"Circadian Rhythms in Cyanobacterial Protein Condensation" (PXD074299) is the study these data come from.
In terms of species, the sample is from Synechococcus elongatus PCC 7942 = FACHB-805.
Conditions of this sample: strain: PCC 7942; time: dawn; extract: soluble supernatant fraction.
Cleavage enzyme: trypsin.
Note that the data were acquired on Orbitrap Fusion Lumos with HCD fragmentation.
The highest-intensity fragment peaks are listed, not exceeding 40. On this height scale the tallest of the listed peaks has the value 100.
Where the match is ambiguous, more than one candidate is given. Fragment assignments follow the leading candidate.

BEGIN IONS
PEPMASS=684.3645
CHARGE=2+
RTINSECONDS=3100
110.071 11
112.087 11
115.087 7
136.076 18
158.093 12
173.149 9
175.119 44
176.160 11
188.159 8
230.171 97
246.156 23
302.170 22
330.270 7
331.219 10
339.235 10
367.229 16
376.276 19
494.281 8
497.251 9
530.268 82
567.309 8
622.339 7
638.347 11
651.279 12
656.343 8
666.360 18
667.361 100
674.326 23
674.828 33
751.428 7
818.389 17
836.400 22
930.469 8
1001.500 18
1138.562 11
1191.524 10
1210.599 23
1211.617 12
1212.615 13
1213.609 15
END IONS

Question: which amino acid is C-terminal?
It is arginine (R).

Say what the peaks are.
110.07 (Imm-H), 112.09 (Imm-R-NH3), 158.09 (y1-NH3), 175.12 (y1), 230.17 (tag ion), 246.16 (y2), 339.24 (a1), 367.23 (b1), 567.31 (b3), 638.35 (b4), 751.43 (b5), 930.47 (y9), 1001.50 (y10)

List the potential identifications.
[TMT6plex]-HAEAIGNAEAR
Confidence: 0.99

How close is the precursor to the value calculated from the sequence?
Calculated m/z: 684.3651; error: -0.9 ppm.

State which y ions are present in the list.
y1, y2, y9 and y10.